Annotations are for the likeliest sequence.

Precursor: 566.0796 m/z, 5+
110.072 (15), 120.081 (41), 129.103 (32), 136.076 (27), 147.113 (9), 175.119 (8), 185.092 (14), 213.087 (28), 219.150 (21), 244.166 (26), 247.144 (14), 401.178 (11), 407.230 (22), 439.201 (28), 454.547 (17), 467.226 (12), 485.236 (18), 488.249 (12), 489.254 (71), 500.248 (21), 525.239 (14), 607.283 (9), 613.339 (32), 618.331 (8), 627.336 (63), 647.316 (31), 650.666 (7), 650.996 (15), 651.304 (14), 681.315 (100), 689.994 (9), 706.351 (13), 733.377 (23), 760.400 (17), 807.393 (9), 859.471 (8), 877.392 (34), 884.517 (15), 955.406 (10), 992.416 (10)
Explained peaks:
147.113 y1 +K
244.166 y2 +P
407.230 y3 +Y
651.304 y5 +ED
877.392 y7 +PE
439.201 y7²⁺
992.416 y8 +D
681.315 y12²⁺
454.547 y12³⁺
525.239 y14³⁺ +PD
401.178 b3 +ERD
500.248 b4 +V
647.316 b5 +F
760.400 b6 +L
859.471 b7 +V
627.336 b10²⁺ +KEH
733.377 b12²⁺ +PD
489.254 b12³⁺
650.666 b17³⁺
807.393 b21³⁺
129.103 y1-H2O
618.331 b10-H2O²⁺
185.092 internal PD-CO
213.087 internal PD
219.150 internal VF-CO
247.144 internal VF
485.236 internal PGSKD
110.072 Imm-H
120.081 Imm-F
136.076 Imm-Y
650.996 b17³⁺ iso1
Plausible peptides:
* ERDVFLVKEHPDPGSKDPEEDYPK, probability 99%
Modified residues: none
Precursor mass error: +3.8 ppm
Bonds covered: 13 of 23
Species: Homo sapiens
Order not fixed by the main ion series: E1-D3, K8-H10, P11-D12, P13-K16, P18-E19, E20-D21

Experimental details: Source organism: Homo sapiens. Sample conditions: extract: whole proteome; method: triplex SILAC (light/medium/heavy), basic reversed-phase fractionation, Q Exactive; silac mix: light DMSO, medium lenalidomide 1 uM, heavy lenalidomide 10 uM; fraction: 12. Cleavage enzyme: trypsin. Fragmentation mode: HCD.